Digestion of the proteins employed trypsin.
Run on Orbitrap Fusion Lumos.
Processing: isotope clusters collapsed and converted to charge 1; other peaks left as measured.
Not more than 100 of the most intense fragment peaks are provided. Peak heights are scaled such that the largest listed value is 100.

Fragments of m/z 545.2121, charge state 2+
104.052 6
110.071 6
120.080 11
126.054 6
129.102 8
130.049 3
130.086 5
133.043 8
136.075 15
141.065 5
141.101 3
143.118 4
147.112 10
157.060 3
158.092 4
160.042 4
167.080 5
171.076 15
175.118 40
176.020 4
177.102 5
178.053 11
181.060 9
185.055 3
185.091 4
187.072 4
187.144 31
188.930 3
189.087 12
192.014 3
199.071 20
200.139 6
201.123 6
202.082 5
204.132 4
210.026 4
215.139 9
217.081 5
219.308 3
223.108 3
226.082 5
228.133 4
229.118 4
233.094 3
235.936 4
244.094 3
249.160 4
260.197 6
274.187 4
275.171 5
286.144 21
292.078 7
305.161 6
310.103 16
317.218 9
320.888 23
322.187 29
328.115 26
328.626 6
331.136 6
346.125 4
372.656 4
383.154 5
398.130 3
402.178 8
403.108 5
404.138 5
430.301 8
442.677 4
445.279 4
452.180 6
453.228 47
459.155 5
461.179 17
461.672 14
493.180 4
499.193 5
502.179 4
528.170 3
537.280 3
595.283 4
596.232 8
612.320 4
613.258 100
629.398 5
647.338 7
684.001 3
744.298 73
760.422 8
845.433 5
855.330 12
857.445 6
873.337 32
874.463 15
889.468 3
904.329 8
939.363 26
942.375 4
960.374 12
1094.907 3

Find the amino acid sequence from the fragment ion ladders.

Precursor at m/z 545.2121 and 2+, hence neutral mass 1088.410 Da.

Starting from water plus a proton (19.018), the y series reads from the C-terminus:
y1 175.118: +156.100 = R
y2 322.187: +147.069 = F
y3 453.228: +131.041 = M
y4 613.258: +160.030 = C(+57.02)
y5 744.298: +131.040 = M
y6 873.337: +129.039 = E
y7 960.374: +87.037 = S
Gap from the last y ion to MH+: 129.04 = E

The b-ion series, read from the N-terminus, with a start of 1.007 (one proton):
b2 217.081: +216.074 = possibly D + T, or E + S
b3 346.125: +129.044 = E

The matched peptide is ESEMC[+57.0215]MFR, calculated mass 1088.409 Da.

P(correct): 99%
Peaks accounted for:
613.258,y4
744.298,y5
453.228,y3
175.118,y1
873.337,y6
322.187,y2
328.115,b3-H2O
199.071,b2-H2O
855.330,y6-H2O
189.087,a2
960.374,y7
120.080,imm. F
596.232,y4-NH3
133.043,imm. C(cam)
292.078,int. MC[+57.0215]
305.161,y2-NH3
104.052,imm. M
459.155,b4-H2O
217.081,b2
346.125,b3
158.092,y1-NH3
372.656,y5++